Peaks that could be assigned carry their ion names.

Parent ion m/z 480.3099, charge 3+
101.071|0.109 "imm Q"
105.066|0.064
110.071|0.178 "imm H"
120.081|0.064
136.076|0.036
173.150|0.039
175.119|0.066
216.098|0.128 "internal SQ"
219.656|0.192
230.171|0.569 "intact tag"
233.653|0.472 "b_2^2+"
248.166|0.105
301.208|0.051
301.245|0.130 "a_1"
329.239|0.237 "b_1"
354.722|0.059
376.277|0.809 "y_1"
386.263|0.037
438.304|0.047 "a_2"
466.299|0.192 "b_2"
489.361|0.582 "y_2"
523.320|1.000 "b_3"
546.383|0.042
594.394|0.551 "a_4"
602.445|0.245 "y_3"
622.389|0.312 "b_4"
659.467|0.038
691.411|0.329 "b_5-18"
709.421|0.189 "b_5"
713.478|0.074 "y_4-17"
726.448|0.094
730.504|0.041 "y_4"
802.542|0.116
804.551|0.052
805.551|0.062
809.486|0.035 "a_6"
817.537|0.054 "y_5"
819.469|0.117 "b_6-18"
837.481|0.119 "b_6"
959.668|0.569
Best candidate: [+229.1629]-VHGVSQLIK[+229.1629] (99%)
Formula: C60[13C]8H117N15[15N]2O16 | Precursor error: +0.4 ppm | Explained intensity: 79% | Cleavages seen: 8 of 8 | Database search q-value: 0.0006 | Order not shown by the fragments: none

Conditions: Organism(s): Homo sapiens. Experimental condition: strain: iPSC line with NKX2-1 GFP and SFTPC tdTomato reporters; material: iPSC-derived alveolar epithelial type 2 cells; genotype: doxycycline-inducible KRAS G12D in AAVS1; extract: whole proteome; tmt mix: doxycycline vs vehicle. Digest: trypsin. Acquisition was done on Q Exactive HF-X. Where isotope peaks gave a fragment's charge, it was converted to its singly charged m/z.